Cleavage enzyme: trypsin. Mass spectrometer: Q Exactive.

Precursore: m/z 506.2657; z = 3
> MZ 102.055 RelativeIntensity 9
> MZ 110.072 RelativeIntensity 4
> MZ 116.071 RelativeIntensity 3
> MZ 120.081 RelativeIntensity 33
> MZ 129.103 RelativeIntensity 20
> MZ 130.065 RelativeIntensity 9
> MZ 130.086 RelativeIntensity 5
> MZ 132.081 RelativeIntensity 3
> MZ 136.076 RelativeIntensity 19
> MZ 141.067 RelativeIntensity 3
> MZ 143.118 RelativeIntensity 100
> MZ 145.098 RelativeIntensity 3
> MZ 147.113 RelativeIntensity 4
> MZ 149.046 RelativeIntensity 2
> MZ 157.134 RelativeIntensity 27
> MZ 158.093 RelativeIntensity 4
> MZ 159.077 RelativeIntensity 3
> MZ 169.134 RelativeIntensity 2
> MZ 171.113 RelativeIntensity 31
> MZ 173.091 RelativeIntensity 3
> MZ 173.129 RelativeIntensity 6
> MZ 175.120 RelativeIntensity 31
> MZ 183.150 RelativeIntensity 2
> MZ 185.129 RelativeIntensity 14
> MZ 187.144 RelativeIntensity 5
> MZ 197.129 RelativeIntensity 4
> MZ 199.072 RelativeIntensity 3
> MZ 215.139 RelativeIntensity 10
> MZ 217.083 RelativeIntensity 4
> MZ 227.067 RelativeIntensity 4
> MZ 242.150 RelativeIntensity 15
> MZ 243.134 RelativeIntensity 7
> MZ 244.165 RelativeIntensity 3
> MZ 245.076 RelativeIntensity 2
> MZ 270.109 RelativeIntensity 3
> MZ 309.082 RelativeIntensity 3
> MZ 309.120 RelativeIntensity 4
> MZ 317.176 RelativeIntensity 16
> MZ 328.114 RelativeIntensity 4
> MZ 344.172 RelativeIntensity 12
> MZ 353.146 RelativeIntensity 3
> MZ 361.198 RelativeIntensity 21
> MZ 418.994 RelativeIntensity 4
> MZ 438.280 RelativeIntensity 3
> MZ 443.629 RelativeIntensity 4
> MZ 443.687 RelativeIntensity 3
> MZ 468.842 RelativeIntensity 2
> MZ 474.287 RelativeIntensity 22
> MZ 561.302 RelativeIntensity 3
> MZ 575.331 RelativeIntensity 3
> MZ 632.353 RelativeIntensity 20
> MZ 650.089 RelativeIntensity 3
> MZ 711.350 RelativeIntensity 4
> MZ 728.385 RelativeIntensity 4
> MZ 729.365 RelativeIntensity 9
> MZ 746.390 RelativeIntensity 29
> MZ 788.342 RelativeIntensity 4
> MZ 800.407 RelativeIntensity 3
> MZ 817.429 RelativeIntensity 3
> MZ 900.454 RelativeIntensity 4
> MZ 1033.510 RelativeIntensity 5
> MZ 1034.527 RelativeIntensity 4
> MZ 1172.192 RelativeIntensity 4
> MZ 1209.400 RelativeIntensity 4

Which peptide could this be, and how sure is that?
1. GIALEDTANGTLWR, almost certain

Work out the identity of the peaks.
ion	m/z
immonium E	102.055
int. GT-H2O	141.067
a2	143.118
int. TA-CO	145.098
int. IA-CO	157.134
y1-NH3	158.093
int. GT	159.077
b2	171.113
int. TA	173.091
y1	175.120
int. IA	185.129
int. TL-CO	187.144
int. TL-H2O	197.129
int. DT-H2O	199.072
int. TL	215.139
int. DT	217.083
int. ED-H2O	227.067
b3	242.150
int. LE	243.134
int. ED	245.076
y2-NH3	344.172
y2	361.198
y3	474.287
y4	575.331
y5	632.353
y6-H2O	728.385
y6-NH3	729.365
y6	746.390
y7-NH3	800.407
y7	817.429
y9	1033.510

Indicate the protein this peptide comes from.
Cysteine--tRNA ligase (cysS, A0AA87TGE6, Treponema medium), residues 472 to 485.

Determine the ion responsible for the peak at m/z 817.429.
The annotation at m/z 817.429 is y7, which stands for the last 7 residues (ANGTLWR), charge 1+.